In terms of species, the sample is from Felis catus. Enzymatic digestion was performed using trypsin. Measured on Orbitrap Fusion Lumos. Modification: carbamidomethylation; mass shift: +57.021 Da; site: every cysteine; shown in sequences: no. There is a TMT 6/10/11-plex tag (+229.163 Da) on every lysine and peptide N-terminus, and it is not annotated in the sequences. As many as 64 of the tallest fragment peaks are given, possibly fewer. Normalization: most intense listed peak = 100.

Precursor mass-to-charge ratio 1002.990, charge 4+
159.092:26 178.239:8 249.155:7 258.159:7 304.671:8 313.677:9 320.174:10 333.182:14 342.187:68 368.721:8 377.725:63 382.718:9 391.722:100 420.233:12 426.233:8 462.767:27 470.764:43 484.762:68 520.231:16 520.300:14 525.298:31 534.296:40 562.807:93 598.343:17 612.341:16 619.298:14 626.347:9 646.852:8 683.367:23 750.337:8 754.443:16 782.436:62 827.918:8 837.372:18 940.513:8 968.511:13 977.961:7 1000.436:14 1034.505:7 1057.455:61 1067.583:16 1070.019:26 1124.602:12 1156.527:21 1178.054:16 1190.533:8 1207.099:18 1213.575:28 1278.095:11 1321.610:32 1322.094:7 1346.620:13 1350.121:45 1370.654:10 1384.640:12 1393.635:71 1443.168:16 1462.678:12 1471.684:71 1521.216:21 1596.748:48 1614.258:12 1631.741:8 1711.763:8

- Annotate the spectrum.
  * 391.72 = b6^2
* 562.81 = b9^2
* 1471.68 = y28^2
* 1393.64 = y26^2
* 342.19 = b5^2
* 484.76 = b7^2
* 782.44 = b6
* 1057.46 = y9
* 1596.75 = y14
* 1350.12 = y25^2
* 534.30 = b8^2
* 1321.61 = y24^2
* 525.30 = b3
* 1213.58 = y22^2
* 1070.02 = y19^2
* 159.09 = Imm-W
* 683.37 = b5
* 1156.53 = y10
* 1521.22 = y29^2
* 1207.10 = b22^2
* 837.37 = y7
* 520.23 = y4
* 1443.17 = y27^2
* 612.34 = b10^2
* 1178.05 = y21^2
* 1067.58 = b8
* 754.44 = a6
* 619.30 = y5
* 333.18 = b5-H2O^2
* 1000.44 = y8
* 968.51 = b7
* 1614.26 = y30^2
* 1124.60 = b9
* 1462.68 = y28-H2O^2
* 1384.64 = y26-H2O^2
* 1278.10 = y23^2
* 1370.65 = y12
* 382.72 = b6-H2O^2
* 313.68 = b4^2
* 626.35 = b4
* 750.34 = y6
* 940.51 = a7
* 827.92 = b15^2
* 1711.76 = y15
* 646.85 = b11-H2O^2
* 304.67 = b4-H2O^2
* 977.96 = y17^2
* 1034.51 = y18^2

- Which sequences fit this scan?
  GTHTGVWVGVSGSEASEALSRDPETLVGYSMVGCQR
Estimated probability: 0.99

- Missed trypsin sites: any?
  missed=1; after R21.

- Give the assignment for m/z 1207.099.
  The ion b22^2 gives the peak at m/z 1207.099; it corresponds to the first 22 residues (GTHTGVWVGVSGSEASEALSRD), charge 2+.

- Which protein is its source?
  Fatty acid synthase (FASN, A0ABI7YDG3), residues 255 to 290.

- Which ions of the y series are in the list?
  y4, y5, y6, y7, y8, y9, y10, y12, y14, y15, y17, y18, y19, y21, y22, y23, y24, y25, y26, y27, y28, y29 and y30.